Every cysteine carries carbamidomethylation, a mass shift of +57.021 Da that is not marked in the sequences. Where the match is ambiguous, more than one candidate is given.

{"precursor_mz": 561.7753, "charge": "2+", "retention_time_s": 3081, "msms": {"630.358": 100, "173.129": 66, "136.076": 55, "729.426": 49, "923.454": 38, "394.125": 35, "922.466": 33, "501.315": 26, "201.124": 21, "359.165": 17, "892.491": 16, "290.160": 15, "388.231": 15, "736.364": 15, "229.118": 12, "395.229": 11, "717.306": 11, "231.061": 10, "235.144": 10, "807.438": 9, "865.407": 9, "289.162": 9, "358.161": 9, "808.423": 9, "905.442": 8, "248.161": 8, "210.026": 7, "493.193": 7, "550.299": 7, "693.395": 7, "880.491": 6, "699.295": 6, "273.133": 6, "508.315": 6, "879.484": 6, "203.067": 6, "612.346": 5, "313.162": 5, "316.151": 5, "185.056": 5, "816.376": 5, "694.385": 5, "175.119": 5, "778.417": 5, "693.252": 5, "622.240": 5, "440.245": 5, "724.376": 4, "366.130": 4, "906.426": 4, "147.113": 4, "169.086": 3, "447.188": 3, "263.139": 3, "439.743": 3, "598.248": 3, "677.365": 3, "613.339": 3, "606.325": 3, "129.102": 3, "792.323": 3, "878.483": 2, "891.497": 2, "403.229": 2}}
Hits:
#1 DDYVEIVNR - 0.99
Modifications: none
Mass error: +0.7 ppm
Explained intensity: 49%
Species: Dehalococcoides mccartyi
Marked peaks: 136.08 = immonium Y | 175.12 = y(1) | 203.07 = a(2) | 229.12 = int. VE | 231.06 = b(2) | 235.14 = int. YV-CO | 263.14 = int. YV | 289.16 = y(2) | 366.13 = a(3) | 388.23 = y(3) | 394.13 = b(3) | 493.19 = b(4) | 501.32 = y(4) | 612.35 = y(5)-H2O | 622.24 = b(5) | 630.36 = y(5) | 717.31 = b(6)-H2O | 729.43 = y(6) | 816.38 = b(7)-H2O | 892.49 = y(7)
Likely interfering peptide: SLDNGQIFTK [z=2] - 147.11 = y(1) | 201.12 = b(2) | 248.16 = y(2) | 316.15 = b(3) | 395.23 = y(3) | 508.32 = y(4) | 693.40 = y(6) | 807.44 = y(7) | 922.47 = y(8)

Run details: Source organism: Dehalococcoides mccartyi CBDB1. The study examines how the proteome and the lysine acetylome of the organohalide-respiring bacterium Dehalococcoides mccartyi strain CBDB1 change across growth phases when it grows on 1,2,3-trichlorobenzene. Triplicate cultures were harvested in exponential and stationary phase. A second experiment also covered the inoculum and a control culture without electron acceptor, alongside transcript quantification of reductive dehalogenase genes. Conditions of this sample: strain: CBDB1; material: cells; medium: carbonate-buffered synthetic medium with acetate, hydrogen and 1,2,3-trichlorobenzene. Proteolysis: trypsin.